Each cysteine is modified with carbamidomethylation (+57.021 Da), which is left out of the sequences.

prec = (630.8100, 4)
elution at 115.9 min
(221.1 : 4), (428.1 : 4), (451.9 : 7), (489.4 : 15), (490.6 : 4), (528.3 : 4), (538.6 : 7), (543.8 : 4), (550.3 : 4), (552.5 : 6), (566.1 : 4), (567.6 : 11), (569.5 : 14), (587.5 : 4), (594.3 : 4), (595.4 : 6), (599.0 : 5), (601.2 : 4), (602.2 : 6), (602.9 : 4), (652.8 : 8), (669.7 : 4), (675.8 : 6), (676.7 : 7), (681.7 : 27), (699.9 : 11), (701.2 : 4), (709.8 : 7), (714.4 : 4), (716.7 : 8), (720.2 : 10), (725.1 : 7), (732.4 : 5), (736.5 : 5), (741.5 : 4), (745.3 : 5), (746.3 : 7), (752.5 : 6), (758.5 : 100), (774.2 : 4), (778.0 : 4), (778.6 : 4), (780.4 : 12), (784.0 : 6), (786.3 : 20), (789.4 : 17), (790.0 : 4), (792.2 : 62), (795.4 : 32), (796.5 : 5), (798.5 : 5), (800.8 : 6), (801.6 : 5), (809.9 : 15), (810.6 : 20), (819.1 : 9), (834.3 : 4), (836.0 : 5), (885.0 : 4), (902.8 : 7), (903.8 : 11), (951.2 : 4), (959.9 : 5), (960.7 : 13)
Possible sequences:
1) FTDDDRTDHLSWEWNLTIKK [high, 99%]
PTMs: none
Chemical formula: C113H166N30O36
Theoretical neutral mass: 2519.2081 Da
Error: +1.1 ppm
Intensity explained: 39%
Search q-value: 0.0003
Protein: Rho GDP-dissociation inhibitor 1 (ARHGDIA, P19803)
Residues: 181-200
Taxon: Bos taurus
Stretches of unproven order: F1-T2, R6-H9, L10-E13, N15-L16, T17-K20
Explained peaks: 758.5 y18^3, 792.2 y19^3 or b19^3, 681.7 y16^3, 809.9 b13^2, 489.4 y4, 716.7 y6, 902.8 y7, 709.8 y11^2, 490.6 y4+i, 594.3 b5

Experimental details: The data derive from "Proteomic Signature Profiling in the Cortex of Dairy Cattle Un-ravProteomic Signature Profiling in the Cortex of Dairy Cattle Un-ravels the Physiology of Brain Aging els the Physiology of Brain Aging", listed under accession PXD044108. The origin of the sample is Bos taurus. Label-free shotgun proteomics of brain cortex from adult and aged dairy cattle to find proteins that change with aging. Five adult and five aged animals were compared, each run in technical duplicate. Recorded for this sample: material: brain cortex; health: healthy; treatment: adult (7-12 years). Peptides were produced with trypsin as the protease. Acquisition details: instrument LTQ Orbitrap, fragmentation CID. Fragments were measured at unit resolution, so match them within 0.5 m/z.